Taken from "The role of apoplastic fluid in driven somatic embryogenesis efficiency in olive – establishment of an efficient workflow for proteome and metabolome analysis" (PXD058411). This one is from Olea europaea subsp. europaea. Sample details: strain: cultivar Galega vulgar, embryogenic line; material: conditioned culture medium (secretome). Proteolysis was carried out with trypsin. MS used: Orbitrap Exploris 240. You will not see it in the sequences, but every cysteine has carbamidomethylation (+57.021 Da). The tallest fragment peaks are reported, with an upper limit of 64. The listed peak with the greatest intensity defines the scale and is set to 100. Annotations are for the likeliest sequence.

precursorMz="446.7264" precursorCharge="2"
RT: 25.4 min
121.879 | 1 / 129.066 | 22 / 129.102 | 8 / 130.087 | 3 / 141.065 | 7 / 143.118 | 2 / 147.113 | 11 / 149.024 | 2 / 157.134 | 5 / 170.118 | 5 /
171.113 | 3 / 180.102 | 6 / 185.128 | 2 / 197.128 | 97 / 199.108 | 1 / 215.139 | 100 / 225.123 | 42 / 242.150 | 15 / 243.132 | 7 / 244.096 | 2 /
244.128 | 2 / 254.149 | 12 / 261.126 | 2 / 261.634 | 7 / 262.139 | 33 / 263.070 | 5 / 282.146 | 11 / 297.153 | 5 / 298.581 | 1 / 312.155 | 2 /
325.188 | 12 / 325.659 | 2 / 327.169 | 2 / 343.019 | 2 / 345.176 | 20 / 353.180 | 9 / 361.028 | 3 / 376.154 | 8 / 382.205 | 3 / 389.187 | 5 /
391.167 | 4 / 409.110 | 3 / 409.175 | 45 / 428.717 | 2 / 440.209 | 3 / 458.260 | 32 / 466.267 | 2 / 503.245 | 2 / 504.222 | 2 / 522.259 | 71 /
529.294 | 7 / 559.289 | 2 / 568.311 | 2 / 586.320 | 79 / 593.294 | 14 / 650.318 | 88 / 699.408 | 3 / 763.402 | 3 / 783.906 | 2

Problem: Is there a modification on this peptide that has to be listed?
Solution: Yes. The peptide carries the following: oxidation on M6.

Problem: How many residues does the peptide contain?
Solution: The peptide has 8 residues.

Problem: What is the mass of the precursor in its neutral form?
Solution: 891.438 Da. Working: subtract the proton mass 1.00728 from the m/z, then multiply by 2.

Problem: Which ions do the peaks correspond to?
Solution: 147.11 is y1, 262.14 is y2, 409.18 is y3, 522.26 is y4, 261.63 is y4^2+, 593.29 is y5, 297.15 is y5^2+, 650.32 is y6, 325.66 is y6^2+, 763.40 is y7, 382.21 is y7^2+, 243.13 is b2, 129.10 is y1-18, 130.09 is y1-17, 244.13 is y2-18, 345.18 is y3-64, 391.17 is y3-18, 458.26 is y4-64, 529.29 is y5-64, 586.32 is y6-64, 699.41 is y7-64, 225.12 is b2-18, 282.15 is b3-18, 353.18 is b4-18, 466.27 is b5-18, 215.14 is a2, 129.07 is GA internal, 143.12 is LG-28 internal, 157.13 is AL-28 internal, 171.11 is LG internal, 185.13 is AL internal, 242.15 is LGA internal, 261.13 is LM[+15.9949] internal, 263.07 is M[+15.9949]D internal, 376.15 is LM[+15.9949]D internal, 389.19 is GALM[+15.9949] internal

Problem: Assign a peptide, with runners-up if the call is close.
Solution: ELGALM[+15.9949]DK (prob. 0.99)

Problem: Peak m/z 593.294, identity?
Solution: The annotation at m/z 593.294 is y5, which stands for the last 5 residues (ALMDK), charge 1+.

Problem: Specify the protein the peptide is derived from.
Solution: Gnk2-homologous domain-containing protein (OLEA9_A061082, A0A8S0PDB5), residues 152 to 159 (not unique: other genes encoding it, 1).

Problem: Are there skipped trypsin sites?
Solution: No site was missed.